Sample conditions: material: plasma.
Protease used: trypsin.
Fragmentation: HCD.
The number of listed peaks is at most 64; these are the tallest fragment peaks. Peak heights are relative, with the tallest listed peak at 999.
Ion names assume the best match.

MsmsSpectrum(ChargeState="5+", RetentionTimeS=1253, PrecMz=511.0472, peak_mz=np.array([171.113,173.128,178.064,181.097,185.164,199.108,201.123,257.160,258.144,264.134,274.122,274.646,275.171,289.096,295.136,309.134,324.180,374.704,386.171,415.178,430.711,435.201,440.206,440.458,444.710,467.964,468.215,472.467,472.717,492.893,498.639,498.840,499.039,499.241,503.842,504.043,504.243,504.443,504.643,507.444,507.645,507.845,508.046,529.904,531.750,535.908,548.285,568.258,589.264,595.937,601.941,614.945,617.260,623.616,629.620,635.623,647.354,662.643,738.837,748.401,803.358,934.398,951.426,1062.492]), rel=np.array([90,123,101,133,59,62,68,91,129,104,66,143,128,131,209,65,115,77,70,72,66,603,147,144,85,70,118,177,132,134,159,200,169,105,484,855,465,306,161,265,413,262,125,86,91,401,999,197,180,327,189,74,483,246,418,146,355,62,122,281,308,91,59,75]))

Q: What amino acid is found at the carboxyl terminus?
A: Lysine, K.

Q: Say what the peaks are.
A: 275.171 y2 +QK, 435.201 y3 +C[+57.0215], 548.285 y4 +I, 274.646 y4^2, 647.354 y5 +V, 324.180 y5^2, 748.401 y6 +T, 374.704 y6^2, 617.260 b4, 309.134 b4^2, 386.171 b6^2 +PG, 934.398 b7 +Y, 1062.492 b8 +K, 531.750 b8^2, 738.837 b12^2, 492.893 b12^3, 803.358 b13^2 +E, 535.908 b13^3, 568.258 b14^3 +P, 601.941 b15^3 +T, 635.623 b16^3 +T, 257.160 y2-18, 258.144 y2-17, 589.264 a4, 507.444 precursor-18^5, 507.645 precursor-17^5, 171.113 int. PT-28, 173.128 int. TV-28, 181.097 int. PT-18, 199.108 int. PT, 201.123 int. TV, 274.122 int. IC[+57.0215], 289.096 int. C[+57.0215]Q, 507.845 precursor-17^5 13C, 508.046 precursor-17^5 13C2

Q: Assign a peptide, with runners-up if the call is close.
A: YRC[+57.0215]HPGYKPTTDEPTTVIC[+57.0215]QK (0.99)

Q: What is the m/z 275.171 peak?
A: m/z 275.171 represents y2, namely the last 2 residues (QK), charge 1+.

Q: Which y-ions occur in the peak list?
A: y2, y3, y4, y5 and y6.

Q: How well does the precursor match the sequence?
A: Theoretical m/z 511.0472; mass error 0.0 ppm.

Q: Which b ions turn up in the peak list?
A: b4, b6, b7, b8, b12, b13, b14, b15 and b16.